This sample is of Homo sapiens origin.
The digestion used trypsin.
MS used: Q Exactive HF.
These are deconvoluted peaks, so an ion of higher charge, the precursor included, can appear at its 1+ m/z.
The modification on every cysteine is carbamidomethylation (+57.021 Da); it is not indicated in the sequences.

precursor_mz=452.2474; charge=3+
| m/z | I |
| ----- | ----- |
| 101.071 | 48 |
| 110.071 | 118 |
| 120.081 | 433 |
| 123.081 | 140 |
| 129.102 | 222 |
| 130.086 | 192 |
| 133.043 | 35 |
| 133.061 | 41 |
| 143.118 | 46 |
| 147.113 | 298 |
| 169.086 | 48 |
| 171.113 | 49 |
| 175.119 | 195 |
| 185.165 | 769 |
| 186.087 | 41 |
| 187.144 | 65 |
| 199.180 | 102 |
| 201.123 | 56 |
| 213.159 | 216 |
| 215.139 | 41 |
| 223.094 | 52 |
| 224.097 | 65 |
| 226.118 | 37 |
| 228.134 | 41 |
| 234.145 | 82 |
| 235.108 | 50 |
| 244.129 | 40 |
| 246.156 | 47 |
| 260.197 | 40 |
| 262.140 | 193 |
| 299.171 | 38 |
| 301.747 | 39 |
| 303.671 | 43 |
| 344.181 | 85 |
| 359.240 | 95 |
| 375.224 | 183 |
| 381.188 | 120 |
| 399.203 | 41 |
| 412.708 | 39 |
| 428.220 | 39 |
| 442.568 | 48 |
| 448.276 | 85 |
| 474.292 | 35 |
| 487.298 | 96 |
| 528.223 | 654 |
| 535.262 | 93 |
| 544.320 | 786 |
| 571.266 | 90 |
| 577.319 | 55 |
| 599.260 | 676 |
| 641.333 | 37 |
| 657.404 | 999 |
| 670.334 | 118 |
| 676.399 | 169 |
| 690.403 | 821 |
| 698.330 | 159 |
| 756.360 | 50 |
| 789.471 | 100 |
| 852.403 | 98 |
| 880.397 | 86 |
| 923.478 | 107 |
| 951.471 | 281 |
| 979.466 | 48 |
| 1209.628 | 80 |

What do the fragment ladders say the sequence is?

The precursor m/z of 452.2474 at charge 3+ translates to a neutral mass of 1353.720 Da.

From the C-terminus, the y series, with water plus one proton (19.018) as its origin:
y1 175.119: +156.101 = R
y2 246.156: +71.037 = A
y3 359.240: +113.084 = L/I
y4 487.298: +128.058 = Q
y5 544.320: +57.022 = G
y6 657.404: +113.084 = L/I
Subtract the last y ion from the whole peptide (MH+): 697.32 = residues not identified by this step

b fragments, read from the N-terminus, starting with one proton (1.007):
b? 381.188: +380.181 = residues not identified by this step
b? 528.223: +147.035 = M(+15.99)
b? 599.260: +71.037 = A
b? 698.330: +99.070 = V

Reading, N- to C-terminus: {380.181}M[Oxidation]AVLGQLAR (unresolved stretches are given as masses). Each L may be isoleucine.

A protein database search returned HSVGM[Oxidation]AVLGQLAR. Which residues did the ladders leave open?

- HSVG: calculated 380.181, observed 380.181
Whole peptide: calculated 1353.719 Da, measured 1353.720.

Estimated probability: 99%
Explained peaks: y6 at 657.404 | y5 at 544.320 | b6 at 599.260 | b5 at 528.223 | y1 at 175.119 | b7 at 698.330 | b4 at 381.188 | imm. H at 110.071 | a7 at 670.334 | y4 at 487.298 | y3 at 359.240 | b6-64 at 535.262 | a6 at 571.266 | b10-17 at 979.466 | imm. Q at 101.071 | y2 at 246.156 | int SVG at 244.129 | int LGQ at 299.171 | int SVG-18 at 226.118